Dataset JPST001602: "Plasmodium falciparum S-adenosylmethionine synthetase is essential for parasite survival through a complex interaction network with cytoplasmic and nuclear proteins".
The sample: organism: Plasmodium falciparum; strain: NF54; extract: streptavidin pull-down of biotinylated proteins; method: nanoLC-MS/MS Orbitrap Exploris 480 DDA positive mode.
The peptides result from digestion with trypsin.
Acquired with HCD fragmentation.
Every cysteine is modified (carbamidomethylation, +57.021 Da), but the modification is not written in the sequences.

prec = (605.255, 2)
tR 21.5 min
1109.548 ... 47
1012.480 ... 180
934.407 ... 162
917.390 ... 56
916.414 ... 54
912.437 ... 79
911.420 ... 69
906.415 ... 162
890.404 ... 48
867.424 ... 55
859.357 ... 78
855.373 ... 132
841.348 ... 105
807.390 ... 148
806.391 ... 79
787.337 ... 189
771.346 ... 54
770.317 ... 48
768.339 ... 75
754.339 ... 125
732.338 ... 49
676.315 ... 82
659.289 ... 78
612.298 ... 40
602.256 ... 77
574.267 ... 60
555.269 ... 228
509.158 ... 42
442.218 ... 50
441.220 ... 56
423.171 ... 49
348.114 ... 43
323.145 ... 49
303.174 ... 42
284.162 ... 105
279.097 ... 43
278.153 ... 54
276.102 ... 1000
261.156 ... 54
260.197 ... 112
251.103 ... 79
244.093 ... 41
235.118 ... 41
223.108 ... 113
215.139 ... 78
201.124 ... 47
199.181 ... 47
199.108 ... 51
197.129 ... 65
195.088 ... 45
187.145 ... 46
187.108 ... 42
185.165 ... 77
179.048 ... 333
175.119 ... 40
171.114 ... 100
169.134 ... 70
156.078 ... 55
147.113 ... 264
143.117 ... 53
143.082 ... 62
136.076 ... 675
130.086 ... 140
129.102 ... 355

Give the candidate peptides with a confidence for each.
1. YDSVHGQFPC [0.99]

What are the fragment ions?
136.076 (immonium Y), 179.048 (y1+), 251.103 (a2+), 276.102 (y2+), 279.097 (b2+), 323.145 (int. HGQ), 423.171 (y3+), 574.267 (a5+), 602.256 (b5+), 770.317 (b7-NH3+), 787.337 (b7+), 906.415 (a8+), 934.407 (b8+)

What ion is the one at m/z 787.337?
m/z 787.337 represents b7+, namely the first 7 residues (YDSVHGQ), charge 1+.

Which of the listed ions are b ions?
b2, b5, b7 and b8.

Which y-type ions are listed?
y1, y2 and y3.